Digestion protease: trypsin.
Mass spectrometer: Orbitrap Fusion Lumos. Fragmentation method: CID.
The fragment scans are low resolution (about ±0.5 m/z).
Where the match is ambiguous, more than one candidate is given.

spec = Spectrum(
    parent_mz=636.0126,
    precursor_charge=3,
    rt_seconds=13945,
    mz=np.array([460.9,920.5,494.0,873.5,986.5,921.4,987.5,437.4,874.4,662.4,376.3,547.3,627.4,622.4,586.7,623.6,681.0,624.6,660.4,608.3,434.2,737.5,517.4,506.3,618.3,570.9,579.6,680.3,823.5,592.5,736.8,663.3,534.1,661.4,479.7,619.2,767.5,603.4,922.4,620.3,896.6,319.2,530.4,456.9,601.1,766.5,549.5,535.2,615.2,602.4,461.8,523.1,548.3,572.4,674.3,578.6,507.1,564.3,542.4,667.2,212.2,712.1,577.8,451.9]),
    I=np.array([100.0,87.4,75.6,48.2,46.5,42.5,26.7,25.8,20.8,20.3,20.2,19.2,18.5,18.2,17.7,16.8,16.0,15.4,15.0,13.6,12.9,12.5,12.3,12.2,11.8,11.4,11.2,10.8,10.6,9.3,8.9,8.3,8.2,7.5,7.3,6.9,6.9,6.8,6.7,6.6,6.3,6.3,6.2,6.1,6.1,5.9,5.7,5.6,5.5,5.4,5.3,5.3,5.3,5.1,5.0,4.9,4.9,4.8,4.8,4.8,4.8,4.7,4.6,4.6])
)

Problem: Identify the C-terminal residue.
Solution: Residue: arginine (R).

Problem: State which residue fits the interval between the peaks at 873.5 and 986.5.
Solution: Delta = 113.0; match: leucine or isoleucine (L/I) (residue mass 113.1).

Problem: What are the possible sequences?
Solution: [+229.1629]-GLDFPNLPYLIDGSR
Chance of being right: 0.99

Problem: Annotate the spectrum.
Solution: y3+ = 319.2, y4+ = 434.2, b6++ = 437.4, y8++ = 460.9, b7++ = 494.0, y9++ = 517.4, b8++ = 542.4, y5+ = 547.3, y5+ M+1 = 548.3, y6+ = 660.4, y6+ M+1 = 661.4, b4+ = 662.4, b4+ M+1 = 663.3, b10++ = 680.3, b11++ = 736.8, y7+ = 823.5, b6+ = 873.5, b6+ M+1 = 874.4, y8+ = 920.5, y8+ M+1 = 921.4, b7+ = 986.5, b7+ M+1 = 987.5

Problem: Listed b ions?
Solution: b4, b6, b7, b8, b10 and b11.

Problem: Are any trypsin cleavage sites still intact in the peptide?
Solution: It has none.